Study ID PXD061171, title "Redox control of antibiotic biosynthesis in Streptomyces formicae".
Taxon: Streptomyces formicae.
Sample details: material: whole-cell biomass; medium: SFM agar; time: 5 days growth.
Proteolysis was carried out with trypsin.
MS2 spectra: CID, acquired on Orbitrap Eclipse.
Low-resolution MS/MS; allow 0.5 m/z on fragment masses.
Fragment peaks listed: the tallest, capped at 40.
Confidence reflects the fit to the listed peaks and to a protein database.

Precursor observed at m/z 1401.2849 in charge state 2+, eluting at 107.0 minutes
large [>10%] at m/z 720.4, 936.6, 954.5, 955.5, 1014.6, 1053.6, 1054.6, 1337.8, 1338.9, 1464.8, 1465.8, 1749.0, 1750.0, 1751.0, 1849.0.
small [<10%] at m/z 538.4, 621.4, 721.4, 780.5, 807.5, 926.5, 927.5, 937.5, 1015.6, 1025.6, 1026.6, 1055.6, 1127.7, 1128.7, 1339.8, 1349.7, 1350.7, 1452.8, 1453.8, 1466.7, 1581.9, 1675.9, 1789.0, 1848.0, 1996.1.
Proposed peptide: [TMTpro]-TGASVSFVPAQDPIISFLESK[TMTpro] - 99%
PTMs: a TMTpro tag on the N-terminus and a TMTpro tag on K21
Formula: C116[13C]14H207N25[15N]4O38
Matched intensity: 63%
Cleavages seen: 12 of 20
Measured neutral mass: 2800.555 Da
Order taken from the database: T1-S4, P9-Q11, P13-I14, L18-E19, S20-K21
Explained peaks: 538.4 (y2), 780.5 (y4), 927.5 (y5), 1014.6 (y6), 1127.7 (y7), 1337.8 (y9), 1452.8 (y10), 1749.0 (y13), 1848.0 (y14), 621.4 (b4), 720.4 (b5), 807.5 (b6), 954.5 (b7), 1053.6 (b8), 1349.7 (b11), 1464.8 (b12), 936.6 (b7-18), 926.5 (a7), 1025.6 (a8), 721.4 (b5 M+1), 955.5 (b7 M+1), 1054.6 (b8 M+1), 1128.7 (y7 M+1), 1338.9 (y9 M+1), 1350.7 (b11 M+1)